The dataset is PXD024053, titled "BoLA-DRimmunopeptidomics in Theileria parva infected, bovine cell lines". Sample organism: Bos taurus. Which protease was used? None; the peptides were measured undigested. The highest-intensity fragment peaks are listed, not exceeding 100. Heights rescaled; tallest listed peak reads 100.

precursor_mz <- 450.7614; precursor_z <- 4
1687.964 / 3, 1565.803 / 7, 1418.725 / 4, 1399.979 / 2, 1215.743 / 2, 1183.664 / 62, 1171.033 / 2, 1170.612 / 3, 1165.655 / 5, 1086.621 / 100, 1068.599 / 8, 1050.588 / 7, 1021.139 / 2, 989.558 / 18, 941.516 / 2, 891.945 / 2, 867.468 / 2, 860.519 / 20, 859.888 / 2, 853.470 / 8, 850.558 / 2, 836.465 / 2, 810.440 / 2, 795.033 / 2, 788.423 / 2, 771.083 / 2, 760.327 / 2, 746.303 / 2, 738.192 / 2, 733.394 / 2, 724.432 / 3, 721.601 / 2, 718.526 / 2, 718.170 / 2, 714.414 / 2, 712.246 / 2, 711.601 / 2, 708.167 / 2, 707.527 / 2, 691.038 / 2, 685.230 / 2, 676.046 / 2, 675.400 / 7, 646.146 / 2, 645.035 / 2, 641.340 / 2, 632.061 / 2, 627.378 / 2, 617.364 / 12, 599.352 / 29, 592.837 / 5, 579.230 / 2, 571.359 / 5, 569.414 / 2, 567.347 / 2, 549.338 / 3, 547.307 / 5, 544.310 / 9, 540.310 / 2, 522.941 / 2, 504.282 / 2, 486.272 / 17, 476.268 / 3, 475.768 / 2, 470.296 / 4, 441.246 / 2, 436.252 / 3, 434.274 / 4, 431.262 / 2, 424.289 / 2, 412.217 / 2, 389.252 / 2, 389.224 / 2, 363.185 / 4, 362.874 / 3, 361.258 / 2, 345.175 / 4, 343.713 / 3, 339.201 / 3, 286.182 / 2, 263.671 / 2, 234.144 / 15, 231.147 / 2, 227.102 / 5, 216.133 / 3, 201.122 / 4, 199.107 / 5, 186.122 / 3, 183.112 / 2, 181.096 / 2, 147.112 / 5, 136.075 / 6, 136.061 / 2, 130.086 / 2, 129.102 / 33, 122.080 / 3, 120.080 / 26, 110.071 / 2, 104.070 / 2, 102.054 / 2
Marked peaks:
147.112  y(1)
234.144  y(2)
363.185  y(3)
476.268  y(4)
547.307  y(5)
675.400  y(6)
860.519  y(8)
989.558  y(9)
1086.621  y(10)
362.874  y(10)³⁺
1183.664  y(11)
470.296  b(4)
617.364  b(5)
714.414  b(6)
129.102  y(1)-H2O
130.086  y(1)-NH3
216.133  y(2)-H2O
345.175  y(3)-H2O
486.272  y(9)-H2O²⁺
1068.599  y(10)-H2O
1165.655  y(11)-H2O
339.201  b(3)-H2O
599.352  b(5)-H2O
102.054  a(1)
201.122  a(2)
186.122  int GK
199.107  int PE-CO
227.102  int PE
389.252  int KIF
412.217  int PEGK
540.310  int PEGKK
120.080  imm. F
Putative IDs:
- EVKIFPPEGKKAIESK (99%)
PTMs: none
Calculated monoisotopic mass: 1799.0193 Da
Precursor mass error: -1.5 ppm
Share of listed intensity explained: 70%
Backbone bonds with an ion: 11 of 15
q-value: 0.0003
Organism: Bos taurus
Observed mass: 1799.016 Da
Order taken from the database: E1-I4, G9-K10